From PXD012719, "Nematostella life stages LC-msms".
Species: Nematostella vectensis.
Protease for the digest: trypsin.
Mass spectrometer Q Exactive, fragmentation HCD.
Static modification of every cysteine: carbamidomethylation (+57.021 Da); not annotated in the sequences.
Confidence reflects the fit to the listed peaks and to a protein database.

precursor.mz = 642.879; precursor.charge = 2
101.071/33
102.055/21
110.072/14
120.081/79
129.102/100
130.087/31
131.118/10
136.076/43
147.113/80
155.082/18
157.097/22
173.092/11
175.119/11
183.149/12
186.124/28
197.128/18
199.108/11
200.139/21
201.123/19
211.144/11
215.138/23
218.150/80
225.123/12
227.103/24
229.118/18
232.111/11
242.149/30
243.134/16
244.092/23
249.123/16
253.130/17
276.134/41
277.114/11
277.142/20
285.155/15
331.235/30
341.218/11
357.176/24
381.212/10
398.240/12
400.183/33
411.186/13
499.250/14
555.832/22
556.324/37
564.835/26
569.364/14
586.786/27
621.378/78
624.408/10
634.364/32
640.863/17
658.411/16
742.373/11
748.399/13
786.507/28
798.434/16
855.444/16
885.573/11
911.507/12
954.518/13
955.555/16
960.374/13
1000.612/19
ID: (carb)-LQDVKDIVIAK
Reliability: 0.90
Lower-ranked matches: nothing close
Molecular formula: C57H101N15O18 | Theoretical neutral mass: 1283.7449 Da | Matched intensity: 47% | Backbone bonds with an ion: 9 of 10 | Protein match: Protein disulfide-isomerase (NEMVEDRAFT_v1g218982, A7SXD7) | Protein's organism: Nematostella vectensis
Ion assignments:
* 129.102 = a1
* 218.150 = y2
* 147.113 = y1
* 556.324 = y10-NH3 2+
* 400.183 = b3
* 101.071 = imm. Q
* 634.364 = p-NH3 2+
* 130.087 = y1-NH3
* 331.235 = y3
* 786.507 = y7
* 564.835 = y10 2+
* 244.092 = QD internal
* 157.097 = b1
* 555.832 = y10-H2O 2+
* 200.139 = y2-H2O
* 201.123 = y2-NH3
* 1000.612 = y9
* 229.118 = DI internal
* 658.411 = y6
* 285.155 = b2
* 499.250 = b4
* 954.518 = b8
* 742.373 = b6
* 885.573 = y8